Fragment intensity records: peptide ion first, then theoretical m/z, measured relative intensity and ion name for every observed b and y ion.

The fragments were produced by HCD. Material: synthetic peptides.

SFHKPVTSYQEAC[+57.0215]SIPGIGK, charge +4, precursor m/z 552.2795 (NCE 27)
147.113 4 y(1)
204.134 6 y(2)
235.108 1 b(2)
236.150 20 y(5)++
292.692 1 y(6)++
317.218 2 y(3)
372.167 2 b(3)
374.240 5 y(4)
392.533 4 b(10)+++
399.219 1 b(7)++
416.223 6 y(8)++
435.547 10 b(11)+++
459.226 5 b(12)+++
471.293 100 y(5)
500.262 2 b(4)
524.267 9 b(9)++
584.377 5 y(6)
588.296 25 b(10)++
652.817 47 b(11)++
671.409 22 y(7)
688.336 29 b(12)++
768.351 9 b(13)++
811.867 14 b(14)++
831.439 17 y(8)
868.409 2 b(15)++
902.476 3 y(9)

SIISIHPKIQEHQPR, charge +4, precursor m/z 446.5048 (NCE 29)
175.119 5 y(1)
201.123 27 b(2)
269.148 3 y(4)++
272.172 7 y(2)
314.207 1 b(3)
333.670 1 y(5)++
378.212 3 y(9)+++
397.699 2 y(6)++
400.230 6 y(3)
401.239 1 b(4)
423.899 30 y(10)+++
454.241 3 y(7)++
461.593 8 y(11)+++
461.930 8 b(12)+++
490.604 48 y(12)+++
518.288 5 y(8)++
528.299 100 y(13)+++
537.289 7 y(4)
565.993 1 y(14)+++
566.815 78 y(9)++
635.344 22 y(10)++
666.332 4 y(5)
691.886 6 y(11)++
692.391 5 b(12)++
735.402 16 y(12)++
794.390 4 y(6)
907.474 3 y(7)
1035.569 2 y(8)
1132.622 4 y(9)

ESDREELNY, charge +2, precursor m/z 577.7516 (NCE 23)
182.081 100 y(1)
217.082 3 b(2)
296.124 80 y(2)
332.109 1 b(3)
373.651 3 b(6)++
409.208 10 y(3)
430.193 10 b(7)++
487.215 53 b(8)++
488.210 14 b(4)
538.251 1 y(4)
617.253 7 b(5)
667.293 1 y(5)
746.295 31 b(6)
859.379 88 b(7)
938.421 8 y(7)
973.422 71 b(8)
1025.453 2 y(8)

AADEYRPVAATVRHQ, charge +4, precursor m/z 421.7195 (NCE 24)
143.081 16 b(2)
147.076 6 y(1)
220.622 1 y(3)++
258.108 2 b(3)
270.156 1 y(4)++
284.135 1 y(2)
320.680 5 y(5)++
326.854 1 y(9)+++
353.661 1 b(6)++
356.198 5 y(6)++
378.888 1 y(10)+++
387.151 1 b(4)
391.717 4 y(7)++
433.242 9 y(11)+++
440.236 4 y(3)
451.722 3 b(8)++
476.257 10 y(12)+++
487.241 1 b(9)++
489.778 3 y(9)++
514.599 100 y(13)+++
538.278 51 y(14)+++
539.305 7 y(4)
567.828 2 y(10)++
640.353 10 y(5)
649.360 11 y(11)++
711.390 5 y(6)
713.881 5 y(12)++
771.395 4 y(13)++
782.427 3 y(7)
902.437 3 b(8)
973.474 1 b(9)

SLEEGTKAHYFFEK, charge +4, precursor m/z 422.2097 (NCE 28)
147.113 20 y(1)
201.123 14 b(2)
276.155 8 y(2)
367.181 3 y(5)++
409.877 5 y(10)+++
423.224 24 y(3)
435.711 5 y(6)++
452.891 5 y(11)+++
471.229 5 y(7)++
477.238 3 b(9)++
495.905 6 y(12)+++
535.277 10 y(8)++
570.292 19 y(4)
585.801 7 y(9)++
614.311 57 y(10)++
678.833 100 y(11)++
733.356 17 y(5)
743.354 12 y(12)++
870.414 7 y(6)
941.452 7 y(7)

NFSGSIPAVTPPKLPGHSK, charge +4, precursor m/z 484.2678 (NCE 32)
147.113 27 y(1)
234.145 13 y(2)
262.119 36 b(2)
263.143 15 y(5)++
432.259 26 y(8)++
443.594 32 y(13)+++
480.785 100 y(9)++
481.289 48 y(14)+++
493.204 19 b(5)
525.278 83 y(5)
531.309 23 y(10)++
580.843 10 y(11)++
616.362 29 y(12)++
638.362 23 y(6)
664.888 53 y(13)++
863.510 26 y(8)
960.562 46 y(9)
1061.610 8 y(10)

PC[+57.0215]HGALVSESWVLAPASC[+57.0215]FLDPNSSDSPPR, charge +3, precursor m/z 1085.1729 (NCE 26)
369.224 21 y(3)
456.257 25 y(4)
523.208 5 b(5)
571.283 5 y(5)
612.777 35 b(11)++
636.292 4 b(6)
662.311 72 b(12)++
718.853 41 b(13)++
735.361 18 b(7)
745.348 7 y(7)
746.330 7 y(13)++
754.372 36 b(14)++
838.417 5 b(16)++
873.891 65 y(16)++
909.410 14 y(17)++
956.443 100 y(9)
1038.467 23 b(10)
1071.470 45 y(10)
1149.538 5 b(21)++
1184.554 19 y(11)
1224.547 7 b(11)
1323.615 26 b(12)
1331.623 15 y(12)
1436.699 22 b(13)
1507.736 60 b(14)
1578.685 6 y(14)
1746.775 49 y(16)

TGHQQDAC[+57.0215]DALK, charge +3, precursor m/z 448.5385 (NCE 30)
147.113 48 y(1)
159.076 10 b(2)
212.601 6 b(4)++
260.197 24 y(2)
276.630 8 b(5)++
296.135 20 b(3)
303.649 14 y(5)++
331.234 31 y(3)
334.143 52 b(6)++
339.168 3 y(6)++
369.662 12 b(7)++
424.194 19 b(4)
446.261 61 y(4)
507.191 6 b(9)++
552.253 17 b(5)
593.269 3 y(10)++
606.292 100 y(5)
621.780 18 y(11)++
667.279 25 b(6)
677.329 44 y(6)
738.317 13 b(7)
792.356 23 y(7)
920.414 3 y(8)
1013.374 2 b(9)
1048.473 3 y(9)

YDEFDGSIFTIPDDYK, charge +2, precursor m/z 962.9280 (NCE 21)
147.113 1 y(1)
279.098 6 b(2)
310.176 6 y(2)
408.140 10 b(3)
425.203 2 y(3)
540.230 1 y(4)
555.209 4 b(4)
637.283 100 y(5)
670.235 7 b(5)
727.257 1 b(6)
750.367 13 y(6)
759.362 1 y(13)++
814.289 4 b(7)
823.883 3 y(14)++
851.415 12 y(7)
881.396 1 y(15)++
927.373 6 b(8)
998.483 27 y(8)
1074.442 4 b(9)
1111.567 9 y(9)
1175.489 5 b(10)
1198.599 4 y(10)
1255.620 9 y(11)
1288.573 12 b(11)
1370.647 9 y(12)
1517.716 5 y(13)
1646.758 1 y(14)
1761.785 1 y(15)

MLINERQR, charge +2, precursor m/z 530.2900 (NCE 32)
175.119 97 y(1)
245.132 100 b(2)
303.178 27 y(2)
351.686 14 y(5)++
358.216 12 b(3)
408.228 43 y(6)++
459.279 25 y(3)
464.770 13 y(7)++
601.301 15 b(5)
702.364 18 y(5)
757.403 21 b(6)
815.448 20 y(6)
885.461 33 b(7)